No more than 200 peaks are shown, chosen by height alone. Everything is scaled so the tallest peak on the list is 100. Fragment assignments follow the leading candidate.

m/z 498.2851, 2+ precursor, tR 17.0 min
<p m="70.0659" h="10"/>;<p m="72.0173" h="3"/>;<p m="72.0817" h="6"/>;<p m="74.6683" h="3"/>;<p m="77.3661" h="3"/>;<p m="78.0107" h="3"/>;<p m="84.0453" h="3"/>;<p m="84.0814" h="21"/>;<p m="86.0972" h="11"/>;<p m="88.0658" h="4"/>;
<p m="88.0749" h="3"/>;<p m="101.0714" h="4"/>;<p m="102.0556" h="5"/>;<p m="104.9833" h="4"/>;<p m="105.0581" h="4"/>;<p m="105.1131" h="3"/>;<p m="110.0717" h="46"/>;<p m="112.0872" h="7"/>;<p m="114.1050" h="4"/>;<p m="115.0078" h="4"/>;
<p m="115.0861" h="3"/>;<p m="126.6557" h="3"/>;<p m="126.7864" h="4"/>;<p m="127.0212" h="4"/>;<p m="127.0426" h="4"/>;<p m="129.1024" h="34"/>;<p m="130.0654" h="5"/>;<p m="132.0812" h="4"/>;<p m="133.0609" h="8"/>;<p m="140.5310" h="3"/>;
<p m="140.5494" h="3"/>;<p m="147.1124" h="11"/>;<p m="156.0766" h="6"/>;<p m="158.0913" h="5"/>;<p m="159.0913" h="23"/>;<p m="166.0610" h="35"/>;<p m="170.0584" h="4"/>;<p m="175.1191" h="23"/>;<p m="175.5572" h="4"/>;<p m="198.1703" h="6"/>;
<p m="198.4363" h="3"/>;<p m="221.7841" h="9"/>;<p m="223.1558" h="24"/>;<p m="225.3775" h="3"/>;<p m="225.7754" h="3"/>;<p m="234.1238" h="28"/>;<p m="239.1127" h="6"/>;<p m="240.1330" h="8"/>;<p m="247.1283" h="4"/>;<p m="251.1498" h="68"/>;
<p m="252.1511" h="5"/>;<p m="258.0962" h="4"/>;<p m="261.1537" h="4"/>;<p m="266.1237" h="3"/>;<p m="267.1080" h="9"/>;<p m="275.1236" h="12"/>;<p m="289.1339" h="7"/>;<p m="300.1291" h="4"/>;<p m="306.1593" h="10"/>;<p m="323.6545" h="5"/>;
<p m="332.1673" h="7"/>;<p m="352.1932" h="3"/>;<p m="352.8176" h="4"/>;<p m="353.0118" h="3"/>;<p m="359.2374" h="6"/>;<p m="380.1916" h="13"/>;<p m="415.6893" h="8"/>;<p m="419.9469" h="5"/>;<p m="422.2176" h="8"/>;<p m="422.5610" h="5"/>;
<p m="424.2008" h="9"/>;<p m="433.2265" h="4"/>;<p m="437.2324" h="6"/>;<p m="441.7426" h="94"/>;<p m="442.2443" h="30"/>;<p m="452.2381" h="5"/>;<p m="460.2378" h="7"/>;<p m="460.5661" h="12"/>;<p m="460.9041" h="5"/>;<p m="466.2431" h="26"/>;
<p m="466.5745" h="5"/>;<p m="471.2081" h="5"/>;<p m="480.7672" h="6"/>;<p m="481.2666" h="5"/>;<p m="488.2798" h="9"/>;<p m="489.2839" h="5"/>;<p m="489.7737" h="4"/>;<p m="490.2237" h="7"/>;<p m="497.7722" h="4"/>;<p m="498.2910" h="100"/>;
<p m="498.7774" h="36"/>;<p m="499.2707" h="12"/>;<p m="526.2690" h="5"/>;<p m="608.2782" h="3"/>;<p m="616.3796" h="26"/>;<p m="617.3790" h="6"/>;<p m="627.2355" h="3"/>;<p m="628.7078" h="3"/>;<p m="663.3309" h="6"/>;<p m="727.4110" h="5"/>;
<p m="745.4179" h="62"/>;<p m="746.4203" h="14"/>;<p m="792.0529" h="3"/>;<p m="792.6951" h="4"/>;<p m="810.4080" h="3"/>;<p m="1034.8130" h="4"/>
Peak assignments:
175.1191,y1 +R
359.2374,y3 +LA
488.2798,y4 +E
616.3796,y5 +K
745.4179,y6 +E
441.7426,y7++ +H
251.1498,b2 +LH
380.1916,b3 +E
158.0913,y1-NH3
727.4110,y6-H2O
433.2265,y7-NH3++
223.1558,a2
352.1932,a3
489.7737,precursor-NH3++
239.1127,internal HE-CO
267.1080,internal HE
84.0453,imm(E-H2O)
84.0814,imm(K-NH3)
86.0972,imm(L/I)
102.0556,imm(E)
110.0717,imm(H)
112.0872,imm(R-NH3)
252.1511,b2 iso1
442.2443,y7++ iso1
489.2839,y4 iso1
617.3790,y5 iso1
746.4203,y6 iso1
Match: LHEKELAR [99%]
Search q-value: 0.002
Neutral mass: 994.556 Da
Residues the ladder does not order: L6-A7

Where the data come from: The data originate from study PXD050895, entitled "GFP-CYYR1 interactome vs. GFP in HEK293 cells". Sample: Homo sapiens. The study asks which proteins interact with the previously uncharacterised protein CYYR1. HEK293 cells were transfected with GFP-CYYR1 or GFP alone, and lysates were purified on GFP-Trap resin and compared by label-free quantitative proteomics, with five biological replicates per condition. Sample conditions: strain: HEK293; material: cell lysate; extract: GFP-Trap affinity pull-down. The digest was prepared with trypsin. The measurements used Q Exactive HF-X as the mass spectrometer and HCD for fragmentation.